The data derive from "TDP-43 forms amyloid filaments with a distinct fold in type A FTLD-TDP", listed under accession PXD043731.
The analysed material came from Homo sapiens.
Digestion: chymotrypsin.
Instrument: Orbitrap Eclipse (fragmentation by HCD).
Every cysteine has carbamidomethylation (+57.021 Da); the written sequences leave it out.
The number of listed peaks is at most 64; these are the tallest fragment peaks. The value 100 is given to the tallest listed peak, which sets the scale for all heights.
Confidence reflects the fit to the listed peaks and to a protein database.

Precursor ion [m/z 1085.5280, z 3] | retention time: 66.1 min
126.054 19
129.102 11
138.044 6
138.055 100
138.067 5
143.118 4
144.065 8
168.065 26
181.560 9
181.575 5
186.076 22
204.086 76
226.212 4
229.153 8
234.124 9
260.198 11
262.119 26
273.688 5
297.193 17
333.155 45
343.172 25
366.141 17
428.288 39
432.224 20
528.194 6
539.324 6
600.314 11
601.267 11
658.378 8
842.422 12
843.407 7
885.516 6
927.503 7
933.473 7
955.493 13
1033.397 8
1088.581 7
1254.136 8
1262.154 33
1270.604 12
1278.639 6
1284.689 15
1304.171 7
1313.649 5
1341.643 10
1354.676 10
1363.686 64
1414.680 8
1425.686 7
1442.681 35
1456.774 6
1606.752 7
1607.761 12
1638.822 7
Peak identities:
- 260.20: y2
- 428.29: y4
- 658.38: y6
- 885.52: y8
- 343.17: b3
- 600.31: b6
- 842.42: b8
- 955.49: b9
- 1270.60: b12
- 1341.64: b13
- 1442.68: b14
- 1638.82: b16
- 933.47: b18²⁺
- 539.32: y5-H2O
- 1425.69: b14-NH3
- 927.50: a9
- 1313.65: a13
- 138.06: HexNAc fragment
- 144.07: HexNAc fragment
- 168.07: HexNAc-2H2O
- 186.08: HexNAc-H2O
- 204.09: HexNAc
- 366.14: HexHexNAc
- 528.19: Hex2HexNAc
- 1262.15: Y0²⁺
- 1363.69: Y1²⁺
- 297.19: int PAK
What it could be:
1. RADGTVNQIEGEATPVN[+730.2644]LTEPAKL selected as M+1: 0.90
Chemical formula: C135H225N33O59 | Cleavages seen: 11 of 23 | Protein match: Apolipoprotein D (APOD, P05090) | Location: 82-105 | Organism: Homo sapiens | Measured neutral mass: 3253.562 Da (M+1 peak) | Residues whose order the peaks leave open: R1-D3, G4-V6, N7-Q8, E10-E12, P15-V16, N17-L18, T19-E20, P21-A22, K23-L24